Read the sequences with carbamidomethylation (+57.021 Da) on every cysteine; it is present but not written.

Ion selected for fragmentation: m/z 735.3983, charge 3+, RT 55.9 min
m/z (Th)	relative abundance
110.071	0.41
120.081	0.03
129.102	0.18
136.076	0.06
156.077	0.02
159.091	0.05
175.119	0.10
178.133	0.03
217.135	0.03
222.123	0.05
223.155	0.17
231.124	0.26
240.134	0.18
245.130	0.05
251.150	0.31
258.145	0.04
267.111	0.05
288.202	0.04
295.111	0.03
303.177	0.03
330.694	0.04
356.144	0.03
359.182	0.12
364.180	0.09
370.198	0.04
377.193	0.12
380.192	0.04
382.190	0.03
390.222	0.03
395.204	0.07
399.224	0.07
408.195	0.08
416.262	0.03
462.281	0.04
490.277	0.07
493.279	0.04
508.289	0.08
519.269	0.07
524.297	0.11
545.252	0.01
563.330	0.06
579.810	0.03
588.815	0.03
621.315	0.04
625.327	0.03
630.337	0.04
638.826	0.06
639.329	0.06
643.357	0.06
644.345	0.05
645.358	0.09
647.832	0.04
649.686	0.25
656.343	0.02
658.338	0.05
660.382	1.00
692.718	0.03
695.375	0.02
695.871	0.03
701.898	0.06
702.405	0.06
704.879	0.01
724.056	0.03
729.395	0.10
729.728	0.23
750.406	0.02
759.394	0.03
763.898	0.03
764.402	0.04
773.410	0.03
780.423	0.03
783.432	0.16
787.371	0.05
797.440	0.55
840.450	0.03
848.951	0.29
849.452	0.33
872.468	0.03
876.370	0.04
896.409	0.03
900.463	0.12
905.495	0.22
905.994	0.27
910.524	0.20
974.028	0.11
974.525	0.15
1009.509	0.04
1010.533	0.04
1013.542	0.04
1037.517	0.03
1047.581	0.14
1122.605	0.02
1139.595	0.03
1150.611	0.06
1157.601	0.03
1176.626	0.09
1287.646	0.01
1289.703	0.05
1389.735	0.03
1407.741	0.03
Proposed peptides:
1. EKHLMYLLEHLHPFLQR (0.99)
Chemical formula: C103H158N28O24S
Calculated mass: 2203.1724 Da
Bonds covered: 15 of 16
From protein: Beta-1,4-galactosyltransferase 4 (B4GALT4, O60513)
Residues: 134-150
Taxon: Homo sapiens
Measured neutral mass: 2203.173 Da
Ions assigned:
110.071,immonium H
120.081,immonium F
136.076,immonium Y
175.119,y_1
217.135,internal-LM-CO
223.155,internal-HL-CO
240.134,b_2-H2O
245.130,internal-LM
251.150,internal-HL
258.145,b_2
295.111,internal-MY
303.177,y_2
330.694,y_5++
377.193,b_3-H2O
380.192,internal-LEH
382.190,internal-HLM
395.204,b_3
399.224,y_6++
408.195,internal-LMY
416.262,y_3
490.277,b_4-H2O
493.279,internal-LLEH
508.289,b_4
524.297,y_8++
545.252,internal-HLMY
563.330,y_4
579.810,y_9-H2O++
588.815,y_9++
621.315,b_5-H2O
638.826,b_10-H2O++
639.329,b_5
643.357,y_5-NH3
645.358,y_10++
647.832,b_10++
649.686,y_15+++
660.382,y_5
695.375,b_11-H2O++
701.898,y_11++
702.405,y_11++ iso1
729.395,p-H2O+++
729.728,p-NH3+++
763.898,b_12-H2O++
764.402,b_12-H2O++ iso1
783.432,y_12++
797.440,y_6
848.951,y_13++
849.452,y_13++ iso1
905.495,y_14++
905.994,y_14++ iso1
910.524,y_7
974.028,y_15++
974.525,y_15++ iso1
1047.581,y_8
1139.595,b_9-H2O
1157.601,b_9
1176.626,y_9
1289.703,y_10
1389.735,b_11-H2O
1407.741,b_11

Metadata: Organism(s): Homo sapiens. Digestion of the proteins employed trypsin. The technique used to fragment the peptides was HCD.